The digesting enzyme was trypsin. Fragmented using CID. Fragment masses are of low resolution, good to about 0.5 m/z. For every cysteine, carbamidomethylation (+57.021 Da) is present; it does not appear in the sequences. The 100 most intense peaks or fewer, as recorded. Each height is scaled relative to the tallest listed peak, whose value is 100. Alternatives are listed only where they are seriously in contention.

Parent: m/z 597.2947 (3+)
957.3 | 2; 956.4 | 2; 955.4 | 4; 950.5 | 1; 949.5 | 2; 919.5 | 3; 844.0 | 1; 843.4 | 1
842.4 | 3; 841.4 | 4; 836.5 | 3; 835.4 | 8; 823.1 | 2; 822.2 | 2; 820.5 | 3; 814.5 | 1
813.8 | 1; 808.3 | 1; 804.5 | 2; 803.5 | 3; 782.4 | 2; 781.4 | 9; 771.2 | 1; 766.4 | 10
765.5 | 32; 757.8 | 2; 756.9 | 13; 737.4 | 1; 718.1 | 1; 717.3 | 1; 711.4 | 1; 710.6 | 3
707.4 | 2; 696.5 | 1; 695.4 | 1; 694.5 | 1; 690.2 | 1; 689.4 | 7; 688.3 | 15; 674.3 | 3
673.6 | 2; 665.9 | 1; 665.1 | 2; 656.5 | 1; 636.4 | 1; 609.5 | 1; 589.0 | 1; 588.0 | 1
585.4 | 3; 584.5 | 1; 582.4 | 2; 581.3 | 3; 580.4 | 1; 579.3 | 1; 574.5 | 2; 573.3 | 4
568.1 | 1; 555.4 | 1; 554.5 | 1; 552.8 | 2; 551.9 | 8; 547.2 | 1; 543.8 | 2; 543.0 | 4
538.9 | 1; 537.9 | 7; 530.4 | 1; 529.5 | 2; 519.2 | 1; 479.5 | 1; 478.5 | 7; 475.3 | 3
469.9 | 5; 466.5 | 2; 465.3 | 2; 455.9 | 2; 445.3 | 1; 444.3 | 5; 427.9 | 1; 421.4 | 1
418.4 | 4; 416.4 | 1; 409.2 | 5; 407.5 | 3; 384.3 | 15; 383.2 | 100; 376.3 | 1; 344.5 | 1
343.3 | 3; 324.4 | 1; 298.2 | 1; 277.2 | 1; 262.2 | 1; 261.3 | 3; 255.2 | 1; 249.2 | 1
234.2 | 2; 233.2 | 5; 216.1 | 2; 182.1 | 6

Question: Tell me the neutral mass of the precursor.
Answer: Result 1788.862 Da; calc: (m/z − 1.00728) × 3.

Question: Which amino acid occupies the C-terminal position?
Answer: K, lysine.

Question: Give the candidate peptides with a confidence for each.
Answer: FIWHAWNFDEPISK, probability 0.99

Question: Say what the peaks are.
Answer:
233.2 a_2
261.3 b_2
409.2 y_7-H2O(2+)
418.4 y_7(2+)
444.3 y_4
445.3 y_4 M+1
475.3 y_8(2+)
551.9 b_8(2+)
573.3 y_5
574.5 y_5 M+1
688.3 y_6
689.4 y_6 M+1
765.5 y_12(2+)
835.4 y_7
836.5 y_7 M+1
841.4 b_6
955.4 b_7
956.4 b_7 M+1

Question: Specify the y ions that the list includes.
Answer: y4, y5, y6, y7, y8 and y12.

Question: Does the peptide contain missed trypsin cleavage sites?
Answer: Missed sites: 0.

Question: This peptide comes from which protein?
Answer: TraB domain-containing protein (A0A8W8M6V3), residues 264 to 277; the same sequence is also encoded elsewhere (other genes: 5).